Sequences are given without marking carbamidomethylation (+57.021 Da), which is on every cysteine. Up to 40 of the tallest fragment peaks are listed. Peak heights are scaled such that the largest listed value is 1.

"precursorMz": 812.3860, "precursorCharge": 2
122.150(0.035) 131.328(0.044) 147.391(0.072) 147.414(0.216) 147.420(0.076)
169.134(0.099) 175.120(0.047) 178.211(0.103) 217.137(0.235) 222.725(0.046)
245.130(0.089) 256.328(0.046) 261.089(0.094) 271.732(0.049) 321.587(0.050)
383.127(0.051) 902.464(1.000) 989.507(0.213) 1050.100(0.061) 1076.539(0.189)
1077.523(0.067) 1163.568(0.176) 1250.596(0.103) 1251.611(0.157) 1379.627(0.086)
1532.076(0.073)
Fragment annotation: 175.120 = y1, 902.464 = y10, 989.507 = y11, 1076.539 = y12, 1163.568 = y13, 1250.596 = y14, 1379.627 = y15, 245.130 = b2, 217.137 = a2, 261.089 = int(ME)
Ranking:
1. IMESSSSPGSASAGLSR | 90%
Theoretical neutral mass: 1622.7570 Da
Error: +0.3 ppm
Matched intensity: 64%
Bonds covered: 7 of 16
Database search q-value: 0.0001

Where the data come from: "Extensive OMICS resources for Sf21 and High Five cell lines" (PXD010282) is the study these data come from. The study's record names Spodoptera frugiperda and Trichoplusia ni. Conditions of this sample: strain: High Five; material: cells; extract: tryptic peptides, high pH reversed-phase prefractionated; method: MaxQuant Andromeda peak list, HCD FTMS. Cleaved with trypsin. Fragment peaks have been charge-reduced to 1+ wherever their charge could be determined.